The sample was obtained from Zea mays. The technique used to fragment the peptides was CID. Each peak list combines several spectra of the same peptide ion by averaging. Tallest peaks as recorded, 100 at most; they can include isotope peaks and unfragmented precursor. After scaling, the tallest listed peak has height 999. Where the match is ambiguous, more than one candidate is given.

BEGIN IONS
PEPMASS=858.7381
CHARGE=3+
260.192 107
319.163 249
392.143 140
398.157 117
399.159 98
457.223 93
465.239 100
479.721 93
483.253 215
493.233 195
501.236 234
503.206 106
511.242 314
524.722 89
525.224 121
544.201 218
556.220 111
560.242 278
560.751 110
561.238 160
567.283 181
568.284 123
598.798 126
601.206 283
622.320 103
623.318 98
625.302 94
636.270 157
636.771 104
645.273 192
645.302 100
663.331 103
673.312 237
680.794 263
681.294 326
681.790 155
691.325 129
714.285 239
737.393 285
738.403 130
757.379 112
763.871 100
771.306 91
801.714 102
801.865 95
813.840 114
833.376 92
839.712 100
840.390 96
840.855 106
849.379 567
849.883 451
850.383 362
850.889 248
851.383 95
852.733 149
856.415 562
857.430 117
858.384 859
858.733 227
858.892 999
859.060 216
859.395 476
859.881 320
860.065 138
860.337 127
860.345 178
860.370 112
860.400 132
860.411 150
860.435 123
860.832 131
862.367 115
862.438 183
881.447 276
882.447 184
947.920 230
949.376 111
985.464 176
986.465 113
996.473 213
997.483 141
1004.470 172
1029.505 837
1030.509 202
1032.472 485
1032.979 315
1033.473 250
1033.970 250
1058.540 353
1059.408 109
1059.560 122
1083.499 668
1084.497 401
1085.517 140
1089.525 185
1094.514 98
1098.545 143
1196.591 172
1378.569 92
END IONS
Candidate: LNC[Carbamidomethyl]LSGGSC[Carbamidomethyl]VASTALSDGSGLC[Carbamidomethyl]FLK (confident, 99%)
Modified residues: carbamidomethylation on C3, carbamidomethylation on C9 and carbamidomethylation on C22; Share of listed intensity explained: 23%; Residues whose order the peaks leave open: L1-L4, S5-G6, G7-C9, A11-A14, G18-S19, G20-L21, C22-F23, L24-K25
Peak annotations: y(2) 260.192 | b(4) 501.236 | y(4) 567.283 | y(4) 13C 568.284 | y(11)^2+ 598.798 | y(12)-H2O^2+ 625.302 | b(6) 645.302 | y(6) 737.393 | y(6) 13C 738.403 | y(15)^2+ 763.871 | precursor-H2O^3+ 852.733 | precursor^3+ 858.733 | precursor^3+ 13C 859.060 | precursor^3+ 13C2 859.395 | y(8) 881.447 | y(8) 13C 882.447 | b(9) 949.376 | y(9) 996.473 | y(9) 13C 997.483 | y(10) 1083.499 | y(10) 13C 1084.497 | y(22)-NH3^2+ 1085.517 | y(11) 1196.591